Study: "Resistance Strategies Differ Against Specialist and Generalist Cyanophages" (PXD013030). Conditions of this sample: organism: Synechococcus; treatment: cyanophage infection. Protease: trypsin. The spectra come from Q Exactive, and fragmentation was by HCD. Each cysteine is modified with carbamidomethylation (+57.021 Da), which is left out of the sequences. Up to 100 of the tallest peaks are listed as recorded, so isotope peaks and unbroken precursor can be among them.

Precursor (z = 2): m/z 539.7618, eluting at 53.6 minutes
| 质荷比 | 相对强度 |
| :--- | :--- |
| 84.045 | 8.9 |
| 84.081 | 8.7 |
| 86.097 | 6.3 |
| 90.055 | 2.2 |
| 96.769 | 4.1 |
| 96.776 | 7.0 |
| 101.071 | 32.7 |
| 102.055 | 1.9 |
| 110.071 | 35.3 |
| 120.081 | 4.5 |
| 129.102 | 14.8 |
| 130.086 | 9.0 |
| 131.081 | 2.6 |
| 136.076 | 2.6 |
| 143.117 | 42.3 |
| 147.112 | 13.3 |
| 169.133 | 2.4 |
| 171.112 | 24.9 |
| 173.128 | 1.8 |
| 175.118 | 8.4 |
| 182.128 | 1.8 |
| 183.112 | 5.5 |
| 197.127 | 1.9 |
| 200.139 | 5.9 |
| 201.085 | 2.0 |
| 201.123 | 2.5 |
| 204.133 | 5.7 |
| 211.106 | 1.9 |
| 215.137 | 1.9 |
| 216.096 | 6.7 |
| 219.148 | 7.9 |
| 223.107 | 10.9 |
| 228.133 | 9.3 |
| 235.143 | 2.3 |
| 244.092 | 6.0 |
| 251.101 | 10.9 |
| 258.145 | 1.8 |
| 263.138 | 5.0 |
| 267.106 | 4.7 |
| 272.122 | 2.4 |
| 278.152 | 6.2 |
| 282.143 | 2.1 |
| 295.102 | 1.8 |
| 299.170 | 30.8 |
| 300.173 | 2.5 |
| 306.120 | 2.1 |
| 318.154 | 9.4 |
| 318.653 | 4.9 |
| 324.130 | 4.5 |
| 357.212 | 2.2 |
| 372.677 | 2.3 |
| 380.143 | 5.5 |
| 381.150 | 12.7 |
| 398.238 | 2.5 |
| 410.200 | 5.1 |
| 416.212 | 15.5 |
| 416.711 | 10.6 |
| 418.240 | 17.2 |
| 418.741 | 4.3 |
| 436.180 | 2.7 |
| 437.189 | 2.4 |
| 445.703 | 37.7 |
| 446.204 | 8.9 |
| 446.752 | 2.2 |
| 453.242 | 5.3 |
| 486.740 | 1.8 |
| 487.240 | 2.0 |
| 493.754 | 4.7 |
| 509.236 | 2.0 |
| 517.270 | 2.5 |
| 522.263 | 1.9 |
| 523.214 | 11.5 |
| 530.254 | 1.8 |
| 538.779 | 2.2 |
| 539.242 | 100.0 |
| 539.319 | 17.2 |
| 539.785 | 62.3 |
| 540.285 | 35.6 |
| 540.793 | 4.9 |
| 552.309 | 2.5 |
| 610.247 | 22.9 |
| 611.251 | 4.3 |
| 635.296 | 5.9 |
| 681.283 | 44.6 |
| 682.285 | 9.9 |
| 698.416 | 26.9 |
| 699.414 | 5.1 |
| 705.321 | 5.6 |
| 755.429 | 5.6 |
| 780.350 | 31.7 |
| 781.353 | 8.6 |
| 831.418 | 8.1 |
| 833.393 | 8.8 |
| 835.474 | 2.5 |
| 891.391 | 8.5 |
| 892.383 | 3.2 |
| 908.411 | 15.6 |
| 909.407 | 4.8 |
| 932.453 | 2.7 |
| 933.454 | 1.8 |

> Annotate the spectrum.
{"147.112": "y1", "436.180": "y3", "523.214": "y4", "610.247": "y5", "681.283": "y6", "780.350": "y7", "908.411": "y8", "171.112": "b2", "299.170": "b3", "398.238": "b4", "129.102": "y1-18", "130.086": "y1-17", "258.145": "y2-18", "891.391": "y8-17", "445.703": "y8-18(2+)", "282.143": "b3-17", "143.117": "a2", "200.139": "int. VQ-28", "228.133": "int. VQ", "84.045": "imm(E-18)", "84.081": "imm(K-17)", "101.071": "imm(Q)", "102.055": "imm(E)", "300.173": "b3 iso1", "446.204": "y8-18(2+) iso1", "611.251": "y5 iso1", "682.285": "y6 iso1", "781.353": "y7 iso1", "909.407": "y8 iso1"}

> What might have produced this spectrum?
AVQVASSCEK
P(correct): 99%
Other candidates: none found

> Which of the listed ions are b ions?
b2, b3 and b4.

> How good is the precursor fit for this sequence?
A theoretical m/z of 539.7635 puts the error at -3.2 ppm.

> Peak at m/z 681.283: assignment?
The signal at m/z 681.283 corresponds to y6, namely the last 6 residues (ASSCEK), charge 1+.

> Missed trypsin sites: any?
Count: 0.